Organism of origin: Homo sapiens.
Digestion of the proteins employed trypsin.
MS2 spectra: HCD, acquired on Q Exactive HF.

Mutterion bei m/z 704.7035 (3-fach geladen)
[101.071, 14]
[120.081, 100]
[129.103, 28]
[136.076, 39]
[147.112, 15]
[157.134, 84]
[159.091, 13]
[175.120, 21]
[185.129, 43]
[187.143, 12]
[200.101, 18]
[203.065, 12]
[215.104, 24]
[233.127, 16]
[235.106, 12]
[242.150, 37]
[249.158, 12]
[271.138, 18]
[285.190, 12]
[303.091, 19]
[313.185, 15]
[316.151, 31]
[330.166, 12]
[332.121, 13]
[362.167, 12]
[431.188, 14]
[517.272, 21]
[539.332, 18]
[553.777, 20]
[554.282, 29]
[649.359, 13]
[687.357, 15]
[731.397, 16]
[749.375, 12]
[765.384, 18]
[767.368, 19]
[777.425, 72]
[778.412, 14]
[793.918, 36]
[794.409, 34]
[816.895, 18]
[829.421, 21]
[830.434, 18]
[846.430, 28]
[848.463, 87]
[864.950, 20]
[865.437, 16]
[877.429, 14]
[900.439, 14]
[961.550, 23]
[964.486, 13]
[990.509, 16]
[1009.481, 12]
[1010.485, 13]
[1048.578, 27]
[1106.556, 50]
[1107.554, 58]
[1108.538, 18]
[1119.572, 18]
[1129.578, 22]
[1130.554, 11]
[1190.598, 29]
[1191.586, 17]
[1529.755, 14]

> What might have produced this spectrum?
  ALGAAAAGPELAELQEMWKR 99%

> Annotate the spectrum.
101.07 -> imm Q | 157.13 -> a2 | 159.09 -> imm W | 175.12 -> y1 | 185.13 -> b2 | 200.10 -> internal GAA | 242.15 -> b3 | 271.14 -> internal GAAA | 285.19 -> a4 | 313.19 -> b4 | 749.38 -> y5 | 765.38 -> y12²⁺ | 793.92 -> y13²⁺ | 829.42 -> y14²⁺ | 864.95 -> y15²⁺ | 877.43 -> y6 | 964.49 -> y18²⁺ | 990.51 -> y7 | 1119.57 -> y8 | 1190.60 -> y9 | 1529.76 -> y12
Apparently also in the isolation window: VDFSLAGALNAGFK, charge 2, m/z 705.38; its peaks: 147.11 -> y1 | 215.10 -> b2 | 777.43 -> y8 | 848.46 -> y9 | 961.55 -> y10 | 1048.58 -> y11